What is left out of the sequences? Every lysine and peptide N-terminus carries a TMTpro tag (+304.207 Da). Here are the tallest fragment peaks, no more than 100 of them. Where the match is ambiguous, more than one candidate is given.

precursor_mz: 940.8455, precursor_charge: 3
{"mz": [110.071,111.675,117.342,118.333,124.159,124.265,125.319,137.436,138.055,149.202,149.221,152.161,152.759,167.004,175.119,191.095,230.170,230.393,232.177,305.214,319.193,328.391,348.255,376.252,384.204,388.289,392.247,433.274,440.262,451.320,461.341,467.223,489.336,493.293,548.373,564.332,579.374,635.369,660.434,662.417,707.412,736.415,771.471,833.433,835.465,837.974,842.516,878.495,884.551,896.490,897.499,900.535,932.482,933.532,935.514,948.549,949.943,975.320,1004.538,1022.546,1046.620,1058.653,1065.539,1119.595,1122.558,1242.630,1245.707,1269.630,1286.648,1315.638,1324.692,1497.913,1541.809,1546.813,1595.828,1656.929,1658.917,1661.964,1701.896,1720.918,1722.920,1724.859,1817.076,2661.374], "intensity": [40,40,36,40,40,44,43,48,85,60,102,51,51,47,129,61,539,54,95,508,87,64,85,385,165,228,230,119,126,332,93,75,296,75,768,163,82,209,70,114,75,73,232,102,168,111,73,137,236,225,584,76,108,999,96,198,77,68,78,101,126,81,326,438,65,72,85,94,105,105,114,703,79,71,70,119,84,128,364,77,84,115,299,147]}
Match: STAATDVN[Deamidated]GFKPSGSENPK [98%]
Modified residues: deamidation on N8
Chemical formula: C104[13C]21H201N25[15N]6O41
Monoisotopic mass: 2819.5123 Da
Error: +0.8 ppm
Matched intensity: 29%
Protein: OTU domain-containing protein 4 (Otud4, B2RRE7)
Location: 213-231
Taxon: Mus musculus
Matched peaks: 451.32 -> y1 | 548.37 -> y2 | 662.42 -> y3 | 878.50 -> y5 | 935.51 -> y6 | 1022.55 -> y7 | 1119.60 -> y8 | 392.25 -> b1 | 493.29 -> b2 | 564.33 -> b3 | 635.37 -> b4 | 736.42 -> b5 | 1065.54 -> b8 | 1122.56 -> b9 | 1269.63 -> b10 | 1004.54 -> y7-H2O | 833.43 -> b6-H2O | 305.21 -> whole tag

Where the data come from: The sample derives from Mus musculus. Enzyme: trypsin. Recorded on Orbitrap Fusion Lumos.